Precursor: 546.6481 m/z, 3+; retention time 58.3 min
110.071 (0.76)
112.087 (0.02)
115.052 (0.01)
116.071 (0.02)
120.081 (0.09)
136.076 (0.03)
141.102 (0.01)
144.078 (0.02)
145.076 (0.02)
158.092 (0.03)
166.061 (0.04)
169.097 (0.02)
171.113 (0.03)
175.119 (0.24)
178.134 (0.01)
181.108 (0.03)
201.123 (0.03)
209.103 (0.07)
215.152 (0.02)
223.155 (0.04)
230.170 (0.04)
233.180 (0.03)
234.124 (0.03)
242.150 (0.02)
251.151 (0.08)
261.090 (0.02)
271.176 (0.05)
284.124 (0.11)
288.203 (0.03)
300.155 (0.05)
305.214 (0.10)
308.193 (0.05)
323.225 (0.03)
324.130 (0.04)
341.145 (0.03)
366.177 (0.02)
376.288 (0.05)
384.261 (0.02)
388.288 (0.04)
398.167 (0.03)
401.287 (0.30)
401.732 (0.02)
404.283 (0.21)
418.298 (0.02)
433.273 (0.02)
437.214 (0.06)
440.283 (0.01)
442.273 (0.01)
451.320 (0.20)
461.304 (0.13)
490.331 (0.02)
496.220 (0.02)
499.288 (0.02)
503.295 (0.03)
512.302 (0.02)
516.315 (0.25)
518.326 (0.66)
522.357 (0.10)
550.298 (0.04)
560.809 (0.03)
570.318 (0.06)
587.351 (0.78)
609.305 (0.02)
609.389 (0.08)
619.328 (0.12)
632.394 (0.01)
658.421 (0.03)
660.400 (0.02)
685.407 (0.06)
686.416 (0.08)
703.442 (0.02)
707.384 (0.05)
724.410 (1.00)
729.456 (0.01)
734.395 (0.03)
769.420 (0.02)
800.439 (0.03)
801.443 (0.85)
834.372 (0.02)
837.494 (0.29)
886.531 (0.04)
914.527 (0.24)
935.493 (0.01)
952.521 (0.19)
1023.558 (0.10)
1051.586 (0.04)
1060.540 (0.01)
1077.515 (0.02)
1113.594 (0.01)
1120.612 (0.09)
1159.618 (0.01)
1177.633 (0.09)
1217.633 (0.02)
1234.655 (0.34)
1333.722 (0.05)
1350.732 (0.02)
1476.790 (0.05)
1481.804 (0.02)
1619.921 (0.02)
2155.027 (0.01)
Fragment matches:
175.12	y1
288.20	y2
401.29	y3
516.32	y4
587.35	y5
724.41	y6
837.49	y7
952.52	y8
1023.56	y9
1120.61	y10
560.81	y10 2+
1177.63	y11
1234.66	y12
404.28	b1
461.30	b2
518.33	b3
686.42	b5
801.44	b6
914.53	b7
1051.59	b8
619.33	b10 2+
1350.73	b11
158.09	y1-NH3
271.18	y2-NH3
384.26	y3-NH3
499.29	y4-NH3
707.38	y6-NH3
935.49	y8-NH3
1159.62	y11-H2O
1217.63	y12-NH3
376.29	a1
490.33	a3
658.42	a5
886.53	a7
141.10	int PA-CO
169.10	int PA
181.11	int HA-CO
209.10	int HA
223.16	int LH-CO
251.15	int LH
284.12	int PAD
300.16	int ADL
324.13	int HAD
341.15	int GPAD
366.18	int DLH
437.21	int ADLH
110.07	imm H
112.09	imm R-NH3
305.21	intact tag
Putative peptide: (tmtpro)-VGGPADLHADLLR [99%]
PTMs: a TMTpro tag on the N-terminus
Formula: C66[13C]7H121N19[15N]2O21
Monoisotopic mass: 1636.9221 Da
Mass error: +0.2 ppm
Matched intensity: 82%
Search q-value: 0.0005
Source protein: Succinate-semialdehyde dehydrogenase, mitochondrial (Aldh5a1, P51650)
Species: Rattus norvegicus
Precursor neutral mass: 1636.922 Da
Cleavage: one end was not made by the enzyme
Stretches of unproven order: none

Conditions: The sample derives from Rattus norvegicus. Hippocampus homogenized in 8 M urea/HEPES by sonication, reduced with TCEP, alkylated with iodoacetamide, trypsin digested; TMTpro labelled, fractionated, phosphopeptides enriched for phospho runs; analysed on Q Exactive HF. Conditions of this sample: material: hippocampus; time: aged (70 weeks old at start); tmt mix: ethanol gavage and water gavage rats; fraction: 1. Proteins were digested with trypsin. Acquisition was done on Q Exactive HF.